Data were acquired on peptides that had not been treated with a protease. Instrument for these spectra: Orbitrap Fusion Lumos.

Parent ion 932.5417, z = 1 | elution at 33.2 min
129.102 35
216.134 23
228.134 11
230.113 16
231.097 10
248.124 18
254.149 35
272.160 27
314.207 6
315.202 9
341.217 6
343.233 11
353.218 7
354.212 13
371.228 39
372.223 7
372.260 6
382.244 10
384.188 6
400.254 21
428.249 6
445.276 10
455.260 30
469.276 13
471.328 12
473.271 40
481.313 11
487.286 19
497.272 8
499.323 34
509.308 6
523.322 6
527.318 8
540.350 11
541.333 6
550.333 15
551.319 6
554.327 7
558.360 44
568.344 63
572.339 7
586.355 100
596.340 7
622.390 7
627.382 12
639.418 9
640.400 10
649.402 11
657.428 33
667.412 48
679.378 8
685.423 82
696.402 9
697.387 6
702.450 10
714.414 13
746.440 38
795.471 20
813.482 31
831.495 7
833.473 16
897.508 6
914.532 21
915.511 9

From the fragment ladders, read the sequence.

Precursor record: m/z 932.5417 | charge 1+ | neutral mass 931.534 Da.

Series: y; read from: C-terminus; start: water plus a proton (19.018):
y2 248.124: +229.106 = perhaps Q + T (order unknown)
y? 746.440: +498.316 = unidentified residues
y? 833.473: +87.033 = S
MH+ - last y ion: 99.07 = V

b ladder, read from the N-terminal end, beginning with a proton (1.007):
b? 315.202: +314.195 = unidentified residues
b? 372.223: +57.021 = G
b? 473.271: +101.048 = T
b? 586.355: +113.084 = L/I
b? 685.423: +99.068 = V
b? 813.482: +128.059 = Q
Taking water and the last b ion from MH+ leaves 101.05 = T

b 315.202 plus y 746.440 differs from the neutral mass plus two protons by 128.09 = K

matched_peptide = VSKGTLVQT; calculated_mass = 931.534 Da. Telling L from I takes more than these masses.

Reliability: 0.99
Peak assignments: int(SK) (216.134), int(VQ) (228.134), y2-18 (230.113), y2 (248.124), int(GTL-18) (254.149), int(GTL) (272.160), int(TLV) (314.207), b3 (315.202), int(LVQ) (341.217), b4-18 (354.212), int(GTLV) (371.228), b4 (372.223), int(KGTL) (400.254), a5 (445.276), b5-18 (455.260), b5 (473.271), a6 (558.360), b6-18 (568.344), b6 (586.355), a7 (657.428), b7-18 (667.412), b7 (685.423), y7 (746.440), b8-18 (795.471), b8 (813.482), y8 (833.473), prec-18 (914.532), prec-17 (915.511)